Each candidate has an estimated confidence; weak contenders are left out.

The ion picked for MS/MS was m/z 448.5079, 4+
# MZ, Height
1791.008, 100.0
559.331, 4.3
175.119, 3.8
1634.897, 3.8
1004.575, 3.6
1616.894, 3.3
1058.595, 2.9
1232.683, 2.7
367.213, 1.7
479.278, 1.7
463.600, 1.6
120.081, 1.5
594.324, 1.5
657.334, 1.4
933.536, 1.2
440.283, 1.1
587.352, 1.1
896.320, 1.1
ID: [+229.1629]-RAFETVAIDRLDR, probability 50%; or [+229.1629]-RAFETVALDRLDR, probability 50%
Leucine and isoleucine cannot be told apart here.
Observed mass: 1790.002 Da
Fragment matches, taking the likeliest candidate: 120.081 immonium F, 175.119 y1, 367.213 b4^2, 440.283 b2-NH3, 463.600 b10^3, 479.278 y8^2, 559.331 y4, 587.352 b3-NH3, 594.324 y10^2, 657.334 y5-NH3, 933.536 b6, 1004.575 b7, 1058.595 y9, 1232.683 b9, 1616.894 b12, 1791.008 precursor

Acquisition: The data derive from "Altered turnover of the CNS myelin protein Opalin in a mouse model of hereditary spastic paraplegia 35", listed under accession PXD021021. The sample analysed here came from Mus musculus. Experimental condition: material: brain myelin; mixed conditions: wild type and FA2H knockout at 6, 13 and 17 months. Digestion was done with trypsin. Instrument: LTQ Orbitrap Velos. Peaks come from MaxQuant's processed lists, in which most multiply charged fragments are given as 1+.